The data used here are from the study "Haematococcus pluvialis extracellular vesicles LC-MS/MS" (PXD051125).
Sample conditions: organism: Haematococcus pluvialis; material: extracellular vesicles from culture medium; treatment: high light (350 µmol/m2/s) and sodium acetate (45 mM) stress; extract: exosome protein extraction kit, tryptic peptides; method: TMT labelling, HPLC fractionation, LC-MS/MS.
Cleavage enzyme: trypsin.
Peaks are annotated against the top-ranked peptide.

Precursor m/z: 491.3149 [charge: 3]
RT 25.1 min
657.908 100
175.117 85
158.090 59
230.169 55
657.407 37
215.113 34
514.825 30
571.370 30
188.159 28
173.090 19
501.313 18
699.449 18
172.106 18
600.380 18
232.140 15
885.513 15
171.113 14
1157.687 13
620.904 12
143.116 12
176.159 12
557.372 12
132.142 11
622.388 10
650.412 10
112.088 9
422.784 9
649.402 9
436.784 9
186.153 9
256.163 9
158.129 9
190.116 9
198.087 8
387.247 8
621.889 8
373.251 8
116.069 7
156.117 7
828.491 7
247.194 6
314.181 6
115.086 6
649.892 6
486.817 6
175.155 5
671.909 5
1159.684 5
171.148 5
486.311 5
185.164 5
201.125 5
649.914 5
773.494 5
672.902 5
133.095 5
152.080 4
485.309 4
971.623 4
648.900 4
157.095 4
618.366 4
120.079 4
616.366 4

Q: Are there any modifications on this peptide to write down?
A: Yes. On the peptide: a TMT 6/10/11-plex tag on the N-terminus and a TMT 6/10/11-plex tag on K1.

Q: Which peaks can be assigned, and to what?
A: y1 +R 175.117, y2 +G 232.140, y5 +GIV 501.313, y6 +V 600.380, y7 +V 699.449, y8 +E 828.491, y9 +G 885.513, b3 +[+229.1629]-K[+229.1629]GE 773.494, b3++ 387.247, b4++ +V 436.784, b5 +V 971.623, b5++ 486.311, b6++ +G 514.825, b7++ +I 571.370, b8++ +V 620.904, y1-NH3 158.090, y2-NH3 215.113, y3-NH3 314.181, precursor-H2O+++ 485.309, int GI-CO 143.116, int VG 157.095, int GI 171.113, int VVG 256.163, immonium R-NH3 112.088, tag ion 230.169, b5++ 13C 486.817

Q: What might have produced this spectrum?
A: [+229.1629]-K[+229.1629]GEVVGIVGR
ID confidence: 0.99

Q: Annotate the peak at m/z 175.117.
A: The signal at m/z 175.117 corresponds to y1, namely the last residue (R), charge 1+.

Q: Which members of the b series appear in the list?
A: b3, b4, b5, b6, b7 and b8.